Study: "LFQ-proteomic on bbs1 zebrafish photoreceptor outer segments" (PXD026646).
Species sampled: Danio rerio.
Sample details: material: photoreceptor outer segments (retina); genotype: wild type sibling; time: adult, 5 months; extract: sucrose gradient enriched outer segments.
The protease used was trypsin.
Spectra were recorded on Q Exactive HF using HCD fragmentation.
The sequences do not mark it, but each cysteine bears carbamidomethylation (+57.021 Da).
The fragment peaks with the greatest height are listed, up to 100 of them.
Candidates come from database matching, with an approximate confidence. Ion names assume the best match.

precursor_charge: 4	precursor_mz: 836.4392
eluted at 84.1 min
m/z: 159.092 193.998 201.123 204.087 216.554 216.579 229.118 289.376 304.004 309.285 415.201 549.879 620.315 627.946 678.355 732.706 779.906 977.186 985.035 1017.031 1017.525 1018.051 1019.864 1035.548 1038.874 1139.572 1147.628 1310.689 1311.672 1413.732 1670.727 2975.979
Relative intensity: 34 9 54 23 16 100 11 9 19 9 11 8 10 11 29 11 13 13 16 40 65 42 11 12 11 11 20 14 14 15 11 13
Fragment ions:
* 1413.73 = y12
* 1017.03 = y18++
* 678.36 = y18+++
* 732.71 = y19+++ +Y
* 1038.87 = y26+++
* 229.12 = b2 +DI
* 415.20 = b3 +W
* 1147.63 = b9
* 1310.69 = b10 +Y
* 985.04 = y18-CH4SO++
* 1017.53 = b8-NH3
* 201.12 = a2
* 620.32 = int. PEAGHK
* 159.09 = imm W
Ranking:
#1 DIWIQHIQLYPEAGHKPTLTEM[Oxidation]HNTLLK - 60%